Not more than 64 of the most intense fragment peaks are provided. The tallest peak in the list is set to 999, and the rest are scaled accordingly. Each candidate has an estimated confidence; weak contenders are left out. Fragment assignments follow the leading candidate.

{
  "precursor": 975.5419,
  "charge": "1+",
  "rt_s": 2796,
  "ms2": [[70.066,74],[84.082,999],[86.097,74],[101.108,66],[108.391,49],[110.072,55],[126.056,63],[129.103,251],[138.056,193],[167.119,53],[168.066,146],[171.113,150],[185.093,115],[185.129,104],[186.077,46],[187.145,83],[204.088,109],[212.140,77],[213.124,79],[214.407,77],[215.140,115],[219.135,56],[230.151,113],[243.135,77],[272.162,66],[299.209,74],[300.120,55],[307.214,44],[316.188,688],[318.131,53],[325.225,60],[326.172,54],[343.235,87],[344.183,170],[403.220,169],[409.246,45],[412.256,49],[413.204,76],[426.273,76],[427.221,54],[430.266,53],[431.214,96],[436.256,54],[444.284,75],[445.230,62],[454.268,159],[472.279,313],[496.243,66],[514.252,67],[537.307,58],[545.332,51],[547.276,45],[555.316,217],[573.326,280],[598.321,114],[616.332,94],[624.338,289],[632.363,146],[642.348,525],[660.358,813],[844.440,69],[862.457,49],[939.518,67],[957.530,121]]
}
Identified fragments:
219.135	y2 +SL
316.188	y3 +P
403.220	y4 +S
230.151	b2 +KT
343.235	b3 +I
472.279	b4 +E
573.326	b5 +T
660.358	b6 +S
844.440	b8 +PS
454.268	b4-H2O
555.316	b5-H2O
642.348	b6-H2O
101.108	a1
444.284	a4
545.332	a5
632.363	a6
957.530	p-H2O
185.093	int(SP)
187.145	int(TI-CO)
215.140	int(TI)
243.135	int(IE)
300.120	int(ETS-H2O)
318.131	int(ETS)
326.172	int(TIE-H2O)
344.183	int(TIE)
431.214	int(IETS)
445.230	int(TIET)
70.066	Imm-P
84.082	Imm-K-NH3
86.097	Imm-L/I
Rank 1: KTIETSPSL (almost certain)
Elemental formula: C42H74N10O16; Monoisotopic mass: 974.5284 Da; Precursor mass error: +6.4 ppm; Bond coverage: 7 of 8; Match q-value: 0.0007; Source protein: Fanconi anemia group I protein (FANCI, Q9NVI1); Location: 402-410; Protein's organism: Homo sapiens; Neutral mass: 974.535 Da; Order taken from the database: K1-T2

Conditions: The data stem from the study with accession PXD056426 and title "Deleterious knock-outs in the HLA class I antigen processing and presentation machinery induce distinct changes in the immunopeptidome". Sample species: Homo sapiens. The peptides were not produced by a protease digestion step. Run on Q Exactive HF, fragmented with HCD.